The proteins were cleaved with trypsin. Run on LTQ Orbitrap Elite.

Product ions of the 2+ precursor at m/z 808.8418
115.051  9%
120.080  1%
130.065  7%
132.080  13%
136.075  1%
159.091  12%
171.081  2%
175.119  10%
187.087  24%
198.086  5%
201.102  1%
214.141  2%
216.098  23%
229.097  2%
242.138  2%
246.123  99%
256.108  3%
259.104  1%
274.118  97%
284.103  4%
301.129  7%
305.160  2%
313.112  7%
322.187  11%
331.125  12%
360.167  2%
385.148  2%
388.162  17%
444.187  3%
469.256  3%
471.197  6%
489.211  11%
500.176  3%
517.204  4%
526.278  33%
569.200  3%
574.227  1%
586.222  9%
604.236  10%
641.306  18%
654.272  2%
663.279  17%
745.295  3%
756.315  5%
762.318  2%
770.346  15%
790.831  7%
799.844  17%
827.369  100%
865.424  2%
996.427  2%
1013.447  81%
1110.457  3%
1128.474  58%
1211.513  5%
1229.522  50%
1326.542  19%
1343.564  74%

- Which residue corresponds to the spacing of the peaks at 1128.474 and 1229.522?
  Measured gap 101.048 versus residue mass 101.048: a match to threonine (T).

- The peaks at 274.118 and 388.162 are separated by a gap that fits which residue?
  gap=114.044; residue=asparagine (N); residue mass=114.043

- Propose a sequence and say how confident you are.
  SWNTDWGEDGFFR [firm, 99%]

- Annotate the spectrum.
  Imm-F at 120.080; Imm-W at 159.091; y_1+ at 175.119; int. NT-H2O at 198.086; int. NT at 216.098; a_2+ at 246.123; b_2-H2O+ at 256.108; b_2+ at 274.118; int. WN at 301.129; y_2-NH3+ at 305.160; int. NTD-H2O at 313.112; y_2+ at 322.187; int. NTD at 331.125; a_3+ at 360.167; b_3+ at 388.162; y_3+ at 469.256; b_4-H2O+ at 471.197; b_4+ at 489.211; int. WNTD at 517.204; y_4+ at 526.278; b_5-H2O+ at 586.222; b_5+ at 604.236; y_5+ at 641.306; y_11-H2O++ at 663.279; y_12-H2O++ at 756.315; y_6+ at 770.346; p-H2O++ at 799.844; y_7+ at 827.369; y_8-NH3+ at 996.427; y_8+ at 1013.447; y_9-H2O+ at 1110.457; y_9+ at 1128.474; y_10-H2O+ at 1211.513; y_10+ at 1229.522; y_11-NH3+ at 1326.542; y_11+ at 1343.564

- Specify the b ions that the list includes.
  b2, b3, b4 and b5.

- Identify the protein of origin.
  Pept_C1 domain-containing protein (A0A8L8KQY9), residues 278 to 290; the same sequence is also encoded elsewhere (other genes: 1).